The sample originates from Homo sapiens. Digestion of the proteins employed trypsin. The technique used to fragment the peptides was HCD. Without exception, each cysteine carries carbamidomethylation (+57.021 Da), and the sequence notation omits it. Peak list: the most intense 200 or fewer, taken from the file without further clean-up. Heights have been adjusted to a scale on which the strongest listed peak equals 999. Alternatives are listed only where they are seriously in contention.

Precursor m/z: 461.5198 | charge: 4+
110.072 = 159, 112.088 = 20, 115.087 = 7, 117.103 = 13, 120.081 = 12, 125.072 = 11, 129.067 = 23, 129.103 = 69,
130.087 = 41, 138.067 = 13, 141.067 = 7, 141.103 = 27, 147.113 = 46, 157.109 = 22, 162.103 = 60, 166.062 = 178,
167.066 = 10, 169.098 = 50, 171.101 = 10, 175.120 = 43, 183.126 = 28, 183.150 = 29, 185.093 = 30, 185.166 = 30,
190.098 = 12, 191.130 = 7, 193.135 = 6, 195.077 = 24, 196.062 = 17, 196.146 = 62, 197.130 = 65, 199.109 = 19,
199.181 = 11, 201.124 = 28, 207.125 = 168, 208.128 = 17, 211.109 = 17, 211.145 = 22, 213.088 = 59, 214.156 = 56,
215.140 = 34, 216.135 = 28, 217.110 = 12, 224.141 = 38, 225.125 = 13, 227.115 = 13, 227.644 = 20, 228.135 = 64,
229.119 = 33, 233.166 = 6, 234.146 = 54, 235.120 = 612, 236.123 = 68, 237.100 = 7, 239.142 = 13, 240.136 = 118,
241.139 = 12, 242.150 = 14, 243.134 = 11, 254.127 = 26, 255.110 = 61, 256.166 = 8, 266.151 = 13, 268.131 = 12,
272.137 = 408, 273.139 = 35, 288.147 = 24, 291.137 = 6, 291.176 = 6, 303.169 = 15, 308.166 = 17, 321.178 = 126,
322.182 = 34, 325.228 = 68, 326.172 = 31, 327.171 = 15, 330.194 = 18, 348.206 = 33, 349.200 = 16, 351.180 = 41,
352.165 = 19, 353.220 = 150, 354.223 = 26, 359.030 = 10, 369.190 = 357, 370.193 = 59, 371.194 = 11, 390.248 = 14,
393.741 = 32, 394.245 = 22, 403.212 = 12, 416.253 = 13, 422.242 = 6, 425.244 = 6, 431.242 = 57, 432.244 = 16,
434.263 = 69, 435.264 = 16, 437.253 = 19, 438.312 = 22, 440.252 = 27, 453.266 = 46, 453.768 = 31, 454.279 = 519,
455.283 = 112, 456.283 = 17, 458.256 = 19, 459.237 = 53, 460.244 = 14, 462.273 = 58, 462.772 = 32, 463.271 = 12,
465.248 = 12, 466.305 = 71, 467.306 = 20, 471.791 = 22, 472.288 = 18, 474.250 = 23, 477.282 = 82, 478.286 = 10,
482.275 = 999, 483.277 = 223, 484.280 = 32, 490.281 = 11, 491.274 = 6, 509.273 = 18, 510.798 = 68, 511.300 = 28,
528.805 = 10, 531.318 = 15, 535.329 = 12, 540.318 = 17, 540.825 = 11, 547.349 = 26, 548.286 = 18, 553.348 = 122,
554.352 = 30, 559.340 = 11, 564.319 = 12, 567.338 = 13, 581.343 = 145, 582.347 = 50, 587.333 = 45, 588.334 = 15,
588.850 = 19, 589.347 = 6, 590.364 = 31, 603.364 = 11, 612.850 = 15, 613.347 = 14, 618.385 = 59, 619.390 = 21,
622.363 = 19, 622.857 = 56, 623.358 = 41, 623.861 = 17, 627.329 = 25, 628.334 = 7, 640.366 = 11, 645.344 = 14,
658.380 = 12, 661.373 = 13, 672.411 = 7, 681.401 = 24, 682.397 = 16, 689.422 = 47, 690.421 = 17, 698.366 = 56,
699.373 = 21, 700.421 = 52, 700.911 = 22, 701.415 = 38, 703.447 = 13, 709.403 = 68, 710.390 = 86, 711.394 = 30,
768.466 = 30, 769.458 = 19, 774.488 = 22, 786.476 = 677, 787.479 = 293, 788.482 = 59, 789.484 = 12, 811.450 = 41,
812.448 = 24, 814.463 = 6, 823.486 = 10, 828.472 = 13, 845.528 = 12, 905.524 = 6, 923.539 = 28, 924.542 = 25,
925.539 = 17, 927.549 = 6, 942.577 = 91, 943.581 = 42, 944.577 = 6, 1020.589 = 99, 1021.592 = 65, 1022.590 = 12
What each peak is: y1 at 147.113, y2 at 234.146, y3 at 321.178, y4 at 434.263, y5 at 547.349, y6 at 618.385, y7 at 689.422, y8 at 786.476, y8^2+ at 393.741, y9 at 923.539, y10 at 1020.589, y10^2+ at 510.798, y11^2+ at 567.338, b2 at 272.137, b3 at 369.190, b4 at 482.275, b5 at 581.343, b5^2+ at 291.176, b6 at 709.403, b9^2+ at 528.805, b11^2+ at 612.850, y1-H2O at 129.103, y1-NH3 at 130.087, y2-H2O at 216.135, y3-H2O at 303.169, y4-H2O at 416.253, y8-H2O at 768.466, y9-H2O at 905.524, y9-H2O^2+ at 453.266, y12-H2O^2+ at 622.363, y12-NH3^2+ at 622.857, b2-H2O at 254.127, b2-NH3 at 255.110, b3-H2O at 351.180, b3-NH3 at 352.165, b4-NH3 at 465.248, b5-NH3 at 564.319, a4 at 454.279, a5 at 553.348, internal PA-CO at 141.103, internal PA at 169.098, internal PL-CO at 183.150, internal DP-CO at 185.093, internal IS at 201.124, internal PH-CO at 207.125, internal PL at 211.145, internal DP at 213.088, internal QL-CO at 214.156, internal VQ at 228.135, internal PH at 235.120, internal PAA at 240.136, internal QL at 242.150, internal AAL at 256.166, internal DPL at 326.172, internal LPH at 348.206, internal PAAL at 353.220, internal PHPA at 403.212, internal DPLV at 425.244, internal PAALI at 466.305, internal PHPAA at 474.250, internal PHPAAL at 587.333, imm. H at 110.072, imm. R-NH3 at 112.088, internal PH-CO isotope at 208.128, internal PH isotope at 236.123, internal PAA isotope at 241.139, b2 isotope at 273.139, y3 isotope at 322.182, internal PAAL isotope at 354.223, b3 isotope at 370.193, b3 2nd isotope at 371.194, y8^2+ isotope at 394.245, y4 isotope at 435.264, y9-H2O^2+ isotope at 453.768, a4 isotope at 455.283, a4 2nd isotope at 456.283, internal PAALI isotope at 467.306, b4 isotope at 483.277, b4 2nd isotope at 484.280, y10^2+ isotope at 511.300, a5 isotope at 554.352, b5 isotope at 582.347, internal PHPAAL isotope at 588.334, b11^2+ isotope at 613.347, y6 isotope at 619.390, y12-NH3^2+ isotope at 623.358, y12-NH3^2+ 2nd isotope at 623.861, y7 isotope at 690.421, y8 isotope at 787.479, y8 2nd isotope at 788.482, y8 3rd isotope at 789.484, y9 isotope at 924.542, y9 2nd isotope at 925.539, y10 isotope at 1021.592, y10 2nd isotope at 1022.590
Matches: {"RDPLVQLPHPAALISSK picked at isotope +1": 0.55, "RDPLVQ(+0.98)LPHPAALISSK": 0.35}
Source protein: TBC1 domain family member 25 (TBC1D25, Q3MII6)
Location: 521-537